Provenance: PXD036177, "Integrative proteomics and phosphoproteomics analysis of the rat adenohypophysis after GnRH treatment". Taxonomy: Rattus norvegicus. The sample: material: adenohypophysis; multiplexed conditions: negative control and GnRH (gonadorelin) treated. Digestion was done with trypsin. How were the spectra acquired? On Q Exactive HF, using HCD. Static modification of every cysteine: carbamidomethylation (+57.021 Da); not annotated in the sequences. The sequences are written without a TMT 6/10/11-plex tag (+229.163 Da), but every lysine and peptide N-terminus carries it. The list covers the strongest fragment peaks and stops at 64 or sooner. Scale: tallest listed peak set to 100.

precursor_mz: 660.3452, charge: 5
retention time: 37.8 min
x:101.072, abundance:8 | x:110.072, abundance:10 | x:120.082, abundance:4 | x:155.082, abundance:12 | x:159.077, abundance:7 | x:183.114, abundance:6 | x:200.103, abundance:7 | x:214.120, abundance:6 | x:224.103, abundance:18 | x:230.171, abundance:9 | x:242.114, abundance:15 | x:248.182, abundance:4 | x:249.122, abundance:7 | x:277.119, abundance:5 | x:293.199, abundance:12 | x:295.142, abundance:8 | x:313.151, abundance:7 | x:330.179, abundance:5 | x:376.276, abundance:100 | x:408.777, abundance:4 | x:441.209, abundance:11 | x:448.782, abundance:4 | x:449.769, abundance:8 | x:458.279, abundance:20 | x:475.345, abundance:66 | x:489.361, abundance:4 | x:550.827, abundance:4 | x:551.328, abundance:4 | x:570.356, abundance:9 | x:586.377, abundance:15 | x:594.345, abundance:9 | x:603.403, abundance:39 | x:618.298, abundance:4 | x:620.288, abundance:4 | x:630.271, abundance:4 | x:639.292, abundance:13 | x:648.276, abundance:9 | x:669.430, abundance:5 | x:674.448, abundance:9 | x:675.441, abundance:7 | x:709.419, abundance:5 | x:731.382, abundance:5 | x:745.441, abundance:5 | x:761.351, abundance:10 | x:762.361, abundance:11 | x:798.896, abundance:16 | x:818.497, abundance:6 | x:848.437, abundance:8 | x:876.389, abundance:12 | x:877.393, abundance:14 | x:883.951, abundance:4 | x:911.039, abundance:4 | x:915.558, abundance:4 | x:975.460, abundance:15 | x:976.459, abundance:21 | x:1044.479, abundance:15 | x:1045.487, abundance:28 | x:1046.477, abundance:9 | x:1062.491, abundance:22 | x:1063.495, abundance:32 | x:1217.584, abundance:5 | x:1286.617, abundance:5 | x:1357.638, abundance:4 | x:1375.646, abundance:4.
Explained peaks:
ion	m/z
y1 +K	376.276
y3 +GH	570.356
y4 +V	669.430
y7++ +AGV	448.782
y9++ +GF	550.827
y10++ +S	594.345
b2 +ID	458.279
b5 +SEG	731.382
b13++	798.896
b14++ +V	848.437
b15++ +A	883.951
imm. Q	101.072
imm. H	110.072
imm. F	120.082
whole tag	230.171
y9++ 13C	551.328
Proposed peptide: IDSEGISQNHTGQVASADASGFAGVVGHK
ID confidence: high, 90%
Mods: only the fixed ones
Theoretical neutral mass: 3296.6791 Da
Precursor mass error: +3.2 ppm
Bond coverage: 11 of 28
Protein match: Peroxisomal multifunctional enzyme type 2 (Hsd17b4, P97852)
Neutral mass: 3296.690 Da